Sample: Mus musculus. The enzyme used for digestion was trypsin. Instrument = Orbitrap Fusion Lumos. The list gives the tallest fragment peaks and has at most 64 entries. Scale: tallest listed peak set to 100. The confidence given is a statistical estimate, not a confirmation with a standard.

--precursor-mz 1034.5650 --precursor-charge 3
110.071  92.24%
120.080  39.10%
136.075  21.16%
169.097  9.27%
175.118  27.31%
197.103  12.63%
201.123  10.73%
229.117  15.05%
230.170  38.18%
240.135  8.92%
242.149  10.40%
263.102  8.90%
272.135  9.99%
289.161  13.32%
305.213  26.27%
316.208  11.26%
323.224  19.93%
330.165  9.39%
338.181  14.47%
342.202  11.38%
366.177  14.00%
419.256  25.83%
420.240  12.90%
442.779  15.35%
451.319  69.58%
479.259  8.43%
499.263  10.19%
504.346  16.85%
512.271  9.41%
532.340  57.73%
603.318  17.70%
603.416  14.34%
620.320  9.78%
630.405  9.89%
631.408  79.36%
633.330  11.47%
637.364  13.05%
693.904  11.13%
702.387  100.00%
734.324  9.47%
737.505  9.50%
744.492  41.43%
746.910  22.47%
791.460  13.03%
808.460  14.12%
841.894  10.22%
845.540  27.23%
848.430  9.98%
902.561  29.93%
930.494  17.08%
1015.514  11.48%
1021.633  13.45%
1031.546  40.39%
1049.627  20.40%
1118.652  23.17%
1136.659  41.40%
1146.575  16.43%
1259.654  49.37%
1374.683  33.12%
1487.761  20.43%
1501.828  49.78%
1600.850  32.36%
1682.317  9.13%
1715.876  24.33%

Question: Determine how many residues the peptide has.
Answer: Peptide length = 25 residues.

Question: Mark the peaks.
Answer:
| m/z | ion |
|---|---|
| 110.07 | immonium H |
| 120.08 | immonium F |
| 175.12 | y1 |
| 201.12 | internal ID-CO |
| 229.12 | internal ID |
| 272.14 | y2-NH3 |
| 289.16 | y2 |
| 305.21 | cleaved tag |
| 330.17 | internal LDT |
| 338.18 | internal SHI |
| 342.20 | internal IDL |
| 366.18 | internal HID |
| 419.26 | b1 |
| 479.26 | internal HIDL |
| 499.26 | y4-NH3 |
| 504.35 | a2 |
| 532.34 | b2 |
| 603.32 | y5 |
| 603.42 | a3 |
| 631.41 | b3 |
| 637.36 | b9 2+ |
| 693.90 | b10 2+ |
| 702.39 | y6 |
| 744.49 | b4 |
| 845.54 | b5 |
| 902.56 | b6 |
| 930.49 | y8 |
| 1021.63 | a7 |
| 1031.55 | y9 |
| 1049.63 | b7 |
| 1118.65 | b8-H2O |
| 1136.66 | b8 |
| 1146.58 | y10 |
| 1259.65 | y11 |
| 1374.68 | y12 |
| 1487.76 | y13 |
| 1501.83 | b11 |
| 1600.85 | y14 |
| 1715.88 | y15 |

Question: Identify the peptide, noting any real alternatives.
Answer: (tmtpro)-NLVLTGFSHIDLIDLDTIDVSNLNR
Confidence in the match: 0.99